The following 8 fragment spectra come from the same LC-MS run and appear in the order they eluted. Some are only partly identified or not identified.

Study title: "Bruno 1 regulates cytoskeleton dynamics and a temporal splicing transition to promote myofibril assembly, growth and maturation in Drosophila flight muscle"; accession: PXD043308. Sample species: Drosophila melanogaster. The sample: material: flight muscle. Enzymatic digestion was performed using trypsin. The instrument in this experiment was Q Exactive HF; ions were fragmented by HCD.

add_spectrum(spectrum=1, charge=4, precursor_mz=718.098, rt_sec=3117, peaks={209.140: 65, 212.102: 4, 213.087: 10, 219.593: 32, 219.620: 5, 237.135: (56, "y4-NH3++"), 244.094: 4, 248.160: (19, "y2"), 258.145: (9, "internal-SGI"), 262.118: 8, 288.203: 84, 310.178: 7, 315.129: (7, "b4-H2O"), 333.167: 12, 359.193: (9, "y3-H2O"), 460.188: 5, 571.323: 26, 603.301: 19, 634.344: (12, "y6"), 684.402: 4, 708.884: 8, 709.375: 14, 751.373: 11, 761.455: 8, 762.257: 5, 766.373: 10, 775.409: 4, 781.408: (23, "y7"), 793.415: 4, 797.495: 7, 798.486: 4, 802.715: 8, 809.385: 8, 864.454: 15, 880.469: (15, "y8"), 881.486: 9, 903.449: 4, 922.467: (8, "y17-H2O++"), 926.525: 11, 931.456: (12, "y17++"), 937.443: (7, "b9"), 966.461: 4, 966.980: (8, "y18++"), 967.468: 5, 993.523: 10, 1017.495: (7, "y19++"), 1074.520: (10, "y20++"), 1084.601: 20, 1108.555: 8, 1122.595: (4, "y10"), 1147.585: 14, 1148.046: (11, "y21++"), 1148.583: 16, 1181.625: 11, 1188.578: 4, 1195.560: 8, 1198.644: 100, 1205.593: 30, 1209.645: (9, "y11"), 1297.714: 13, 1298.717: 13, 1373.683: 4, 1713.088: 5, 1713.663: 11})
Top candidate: TSSGIEFNTAGHSNQESGK[+57.0215]VFGSLETK - 0.40; anything else - 0.60

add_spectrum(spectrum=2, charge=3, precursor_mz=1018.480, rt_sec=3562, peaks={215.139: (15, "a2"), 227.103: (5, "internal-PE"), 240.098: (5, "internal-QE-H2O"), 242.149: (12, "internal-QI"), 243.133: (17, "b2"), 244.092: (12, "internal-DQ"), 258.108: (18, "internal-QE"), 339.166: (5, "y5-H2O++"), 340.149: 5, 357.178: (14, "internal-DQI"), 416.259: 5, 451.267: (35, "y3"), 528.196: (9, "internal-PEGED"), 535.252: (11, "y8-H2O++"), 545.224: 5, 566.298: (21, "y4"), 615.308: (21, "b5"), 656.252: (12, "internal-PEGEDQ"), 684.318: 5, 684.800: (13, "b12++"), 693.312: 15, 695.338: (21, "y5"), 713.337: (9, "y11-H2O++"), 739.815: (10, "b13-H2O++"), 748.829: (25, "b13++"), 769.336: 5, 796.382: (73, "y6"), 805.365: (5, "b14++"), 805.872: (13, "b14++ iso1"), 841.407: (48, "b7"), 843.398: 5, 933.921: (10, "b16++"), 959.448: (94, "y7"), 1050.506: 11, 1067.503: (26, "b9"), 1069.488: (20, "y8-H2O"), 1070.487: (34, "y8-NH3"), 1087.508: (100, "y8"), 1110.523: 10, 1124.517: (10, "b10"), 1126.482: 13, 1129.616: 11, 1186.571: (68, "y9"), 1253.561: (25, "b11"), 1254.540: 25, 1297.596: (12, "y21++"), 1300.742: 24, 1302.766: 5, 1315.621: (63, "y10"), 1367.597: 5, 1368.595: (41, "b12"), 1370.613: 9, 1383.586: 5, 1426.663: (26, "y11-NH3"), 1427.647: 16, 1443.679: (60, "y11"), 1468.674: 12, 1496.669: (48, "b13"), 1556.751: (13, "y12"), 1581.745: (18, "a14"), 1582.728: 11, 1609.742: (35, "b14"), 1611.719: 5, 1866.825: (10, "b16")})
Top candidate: IESERPEPEGEDQIQEVQYTEDYLR with an M+1 precursor - 0.99
Mods: none
Theoretical neutral mass: 3051.3945 Da
Bond coverage: 18 of 24
Species: Drosophila melanogaster

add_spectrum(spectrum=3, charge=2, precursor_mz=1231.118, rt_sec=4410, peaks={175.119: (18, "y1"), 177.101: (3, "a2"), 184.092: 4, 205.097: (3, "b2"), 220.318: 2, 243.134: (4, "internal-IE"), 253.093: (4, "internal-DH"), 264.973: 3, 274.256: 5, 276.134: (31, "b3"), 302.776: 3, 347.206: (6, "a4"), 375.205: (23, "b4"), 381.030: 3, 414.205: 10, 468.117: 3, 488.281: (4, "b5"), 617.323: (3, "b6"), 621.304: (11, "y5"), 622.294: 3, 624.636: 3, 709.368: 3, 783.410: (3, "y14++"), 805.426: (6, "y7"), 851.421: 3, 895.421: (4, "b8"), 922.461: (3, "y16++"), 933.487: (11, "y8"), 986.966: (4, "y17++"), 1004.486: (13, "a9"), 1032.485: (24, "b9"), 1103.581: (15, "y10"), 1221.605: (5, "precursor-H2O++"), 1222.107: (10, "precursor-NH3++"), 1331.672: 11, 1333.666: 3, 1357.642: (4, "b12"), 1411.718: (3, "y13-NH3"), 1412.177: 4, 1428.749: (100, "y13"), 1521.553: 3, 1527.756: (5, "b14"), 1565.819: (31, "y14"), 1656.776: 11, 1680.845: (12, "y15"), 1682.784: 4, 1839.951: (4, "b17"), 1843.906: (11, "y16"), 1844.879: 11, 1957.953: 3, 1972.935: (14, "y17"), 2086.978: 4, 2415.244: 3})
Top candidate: GFAVIEYDHPVEAVQAISMLDR with an M+1 precursor - 0.99
Mods: none
Theoretical neutral mass: 2459.2155 Da
Bond coverage: 13 of 21
Species: Drosophila melanogaster

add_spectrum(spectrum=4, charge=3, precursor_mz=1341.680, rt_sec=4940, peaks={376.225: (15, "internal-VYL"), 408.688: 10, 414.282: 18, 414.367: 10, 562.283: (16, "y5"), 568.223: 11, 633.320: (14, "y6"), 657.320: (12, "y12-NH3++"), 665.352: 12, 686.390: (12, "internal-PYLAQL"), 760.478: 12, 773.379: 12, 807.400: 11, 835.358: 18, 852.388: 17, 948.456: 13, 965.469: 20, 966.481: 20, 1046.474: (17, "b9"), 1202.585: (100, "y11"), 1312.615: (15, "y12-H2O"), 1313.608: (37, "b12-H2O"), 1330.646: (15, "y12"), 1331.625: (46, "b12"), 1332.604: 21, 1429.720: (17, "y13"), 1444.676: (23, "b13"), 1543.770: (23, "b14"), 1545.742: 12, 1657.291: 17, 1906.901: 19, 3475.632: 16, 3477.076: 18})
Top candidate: HSNPSNFVYLDGIVFSQPYLAQLVQPC[+57.0215]QALAESQAK with an M+3 precursor - 0.80; HSNPSNFVYLDGIVFSQ[+0.9840]PYLAQLVQPC[+57.0215]QALAESQAK with an M+2 precursor - 0.10
Species: Drosophila melanogaster

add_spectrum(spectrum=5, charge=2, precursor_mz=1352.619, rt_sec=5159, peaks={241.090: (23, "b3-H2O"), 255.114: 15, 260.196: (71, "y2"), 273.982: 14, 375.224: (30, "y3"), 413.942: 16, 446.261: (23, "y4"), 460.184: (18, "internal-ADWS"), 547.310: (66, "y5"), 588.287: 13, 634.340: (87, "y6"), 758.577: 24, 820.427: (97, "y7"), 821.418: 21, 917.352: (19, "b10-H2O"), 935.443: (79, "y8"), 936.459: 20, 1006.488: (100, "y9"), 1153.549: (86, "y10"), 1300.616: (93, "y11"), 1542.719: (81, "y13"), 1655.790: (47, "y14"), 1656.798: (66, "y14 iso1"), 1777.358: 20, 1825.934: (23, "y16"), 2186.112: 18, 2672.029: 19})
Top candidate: NGSFDGGDQGLLNQFFADWSTADIK with an M+1 precursor - 0.75; N[+0.9840]GSFDGGDQGLLNQFFADWSTADIK - 0.20

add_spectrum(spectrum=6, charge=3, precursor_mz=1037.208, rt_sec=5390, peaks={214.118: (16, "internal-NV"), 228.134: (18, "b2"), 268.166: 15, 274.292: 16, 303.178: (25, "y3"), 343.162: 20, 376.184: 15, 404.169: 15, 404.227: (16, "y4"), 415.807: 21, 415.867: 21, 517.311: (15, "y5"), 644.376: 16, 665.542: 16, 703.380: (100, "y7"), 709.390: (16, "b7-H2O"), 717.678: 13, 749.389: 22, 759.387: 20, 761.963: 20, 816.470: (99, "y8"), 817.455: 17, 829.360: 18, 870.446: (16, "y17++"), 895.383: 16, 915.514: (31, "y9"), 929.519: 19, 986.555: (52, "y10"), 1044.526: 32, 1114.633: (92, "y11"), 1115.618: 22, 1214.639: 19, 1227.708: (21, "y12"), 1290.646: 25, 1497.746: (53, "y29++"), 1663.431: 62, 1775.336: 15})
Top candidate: LNVDATIIELDGNPDGNEIQAVLGEITGAR with an M+2 precursor - 0.85; anything else - 0.15
Mods: none
Theoretical neutral mass: 3106.5782 Da
Bond coverage: 12 of 29
Species: Drosophila melanogaster

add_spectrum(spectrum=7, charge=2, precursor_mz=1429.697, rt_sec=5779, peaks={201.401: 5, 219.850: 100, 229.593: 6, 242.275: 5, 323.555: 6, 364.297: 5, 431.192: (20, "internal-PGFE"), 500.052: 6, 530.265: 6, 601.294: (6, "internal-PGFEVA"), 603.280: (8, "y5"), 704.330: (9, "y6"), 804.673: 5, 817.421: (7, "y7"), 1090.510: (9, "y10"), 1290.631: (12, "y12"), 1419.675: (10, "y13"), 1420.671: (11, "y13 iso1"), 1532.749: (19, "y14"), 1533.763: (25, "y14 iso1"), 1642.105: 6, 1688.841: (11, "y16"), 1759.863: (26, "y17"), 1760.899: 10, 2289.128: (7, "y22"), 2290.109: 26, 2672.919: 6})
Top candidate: EGSFFPGFEVAGVIESLGSEITEANNR with an M+2 precursor - 0.90
Mods: none
Theoretical neutral mass: 2855.3614 Da
Bond coverage: 10 of 26

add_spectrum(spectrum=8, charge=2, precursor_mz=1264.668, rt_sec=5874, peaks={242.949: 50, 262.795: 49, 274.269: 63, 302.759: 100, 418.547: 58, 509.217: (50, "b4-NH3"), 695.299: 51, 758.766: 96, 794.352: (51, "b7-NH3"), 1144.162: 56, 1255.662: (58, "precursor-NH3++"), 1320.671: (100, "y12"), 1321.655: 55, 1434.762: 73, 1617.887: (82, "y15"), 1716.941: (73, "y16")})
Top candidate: QHM[+15.9949]LADVVAIIGTLDVVFGEIDR with an M+1 precursor - 0.60; anything else - 0.40